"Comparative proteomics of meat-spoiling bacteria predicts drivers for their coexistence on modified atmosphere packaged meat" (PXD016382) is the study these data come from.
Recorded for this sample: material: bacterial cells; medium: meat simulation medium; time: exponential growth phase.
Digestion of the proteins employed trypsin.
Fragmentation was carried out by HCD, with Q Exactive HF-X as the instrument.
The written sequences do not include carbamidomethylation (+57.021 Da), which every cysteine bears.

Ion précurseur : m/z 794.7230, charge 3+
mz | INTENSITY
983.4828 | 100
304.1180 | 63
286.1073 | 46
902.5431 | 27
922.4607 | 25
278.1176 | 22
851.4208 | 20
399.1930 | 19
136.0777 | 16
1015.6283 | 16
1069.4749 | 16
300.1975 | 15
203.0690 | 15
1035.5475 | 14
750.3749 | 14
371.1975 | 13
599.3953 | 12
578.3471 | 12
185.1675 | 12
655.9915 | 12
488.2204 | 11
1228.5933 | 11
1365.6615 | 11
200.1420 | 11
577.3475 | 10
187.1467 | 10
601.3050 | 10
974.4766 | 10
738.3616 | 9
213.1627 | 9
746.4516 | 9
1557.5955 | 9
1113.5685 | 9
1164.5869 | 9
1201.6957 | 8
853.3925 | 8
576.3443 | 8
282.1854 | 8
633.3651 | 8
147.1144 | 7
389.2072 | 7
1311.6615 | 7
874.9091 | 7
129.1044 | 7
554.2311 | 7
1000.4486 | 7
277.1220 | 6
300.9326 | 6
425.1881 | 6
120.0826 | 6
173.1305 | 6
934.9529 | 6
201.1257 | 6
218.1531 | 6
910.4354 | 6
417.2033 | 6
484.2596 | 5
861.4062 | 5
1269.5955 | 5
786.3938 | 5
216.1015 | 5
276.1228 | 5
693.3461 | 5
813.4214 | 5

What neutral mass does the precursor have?
2381.147 Da, the result of (m/z minus 1.00728) times 3.

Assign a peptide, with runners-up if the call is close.
SDTIPFNEIHN[+0.9840]SNVSLEHEAK, near certain, 98%

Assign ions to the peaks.
983.4828 = y(17)^2 | 304.1180 = b(3) | 286.1073 = b(3)-18 | 399.1930 = b(4)-18 | 300.1975 = int(VSL) | 203.0690 = b(2) | 488.2204 = int(PFNE) | 1228.5933 = y(11) | 1365.6615 = y(12) | 200.1420 = y(2)-18 | 601.3050 = int(PFNEI) | 974.4766 = y(17)-18^2 | 738.3616 = int(PFNEIH) | 1113.5685 = y(10) | 282.1854 = int(VSL-18) | 147.1144 = y(1) | 389.2072 = a(4) | 129.1044 = y(1)-18 | 120.0826 = F immonium | 934.9529 = y(16)^2 | 201.1257 = y(2)-17 | 218.1531 = y(2) | 417.2033 = b(4) | 484.2596 = y(4) | 1269.5955 = b(11) | 276.1228 = a(3) | 813.4214 = y(7)

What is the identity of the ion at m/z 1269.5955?
The annotation at m/z 1269.5955 is b(11), which stands for the first 11 residues (SDTIPFNEIHN), charge 1+.

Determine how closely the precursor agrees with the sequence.
Error +14.1 ppm vs. calculated m/z 794.7118.

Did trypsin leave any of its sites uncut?
None present.

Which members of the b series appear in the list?
b2, b3, b4 and b11.